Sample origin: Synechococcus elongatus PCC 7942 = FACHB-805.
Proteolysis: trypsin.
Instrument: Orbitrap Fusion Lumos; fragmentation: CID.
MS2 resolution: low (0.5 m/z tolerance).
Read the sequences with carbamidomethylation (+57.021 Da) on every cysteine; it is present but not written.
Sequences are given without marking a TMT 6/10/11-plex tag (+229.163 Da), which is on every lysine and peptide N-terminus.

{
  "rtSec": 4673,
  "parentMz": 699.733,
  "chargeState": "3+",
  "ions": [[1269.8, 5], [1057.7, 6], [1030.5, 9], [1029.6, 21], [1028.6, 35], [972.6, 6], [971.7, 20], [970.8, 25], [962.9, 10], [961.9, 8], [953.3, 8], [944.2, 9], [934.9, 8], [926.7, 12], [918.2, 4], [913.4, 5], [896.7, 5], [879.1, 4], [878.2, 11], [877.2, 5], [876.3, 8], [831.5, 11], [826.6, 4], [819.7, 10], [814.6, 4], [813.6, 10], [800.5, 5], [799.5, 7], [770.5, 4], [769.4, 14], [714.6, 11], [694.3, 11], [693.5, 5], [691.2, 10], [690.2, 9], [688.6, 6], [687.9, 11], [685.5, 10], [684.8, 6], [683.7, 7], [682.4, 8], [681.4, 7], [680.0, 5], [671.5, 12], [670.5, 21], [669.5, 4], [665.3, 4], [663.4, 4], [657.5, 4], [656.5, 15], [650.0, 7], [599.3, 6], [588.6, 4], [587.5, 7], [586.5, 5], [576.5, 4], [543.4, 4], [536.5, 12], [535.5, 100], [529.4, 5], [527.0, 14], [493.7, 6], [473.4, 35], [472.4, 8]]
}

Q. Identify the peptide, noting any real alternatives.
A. IEALIGSDNREPLLTAR
Est. probability: 99%
Competing matches: n/a

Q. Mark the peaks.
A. b2 = 472.4; y9²⁺ = 535.5; b3 = 543.4; b10²⁺ = 650.0; b4 = 656.5; b4+i = 657.5; y6 = 670.5; y6+i = 671.5; b11²⁺ = 714.6; b5 = 769.4; b5+i = 770.5; y7 = 799.5; y15²⁺ = 813.6; b13²⁺ = 819.7; b6 = 826.6; b14²⁺ = 876.3; y16²⁺ = 878.2; b15²⁺ = 926.7; b8 = 1028.6; b8+i = 1029.6

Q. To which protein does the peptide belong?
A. UvrABC system protein A (uvrA, Q31PZ0), residues 493 to 509.

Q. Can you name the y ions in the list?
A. y6, y7, y9, y15 and y16.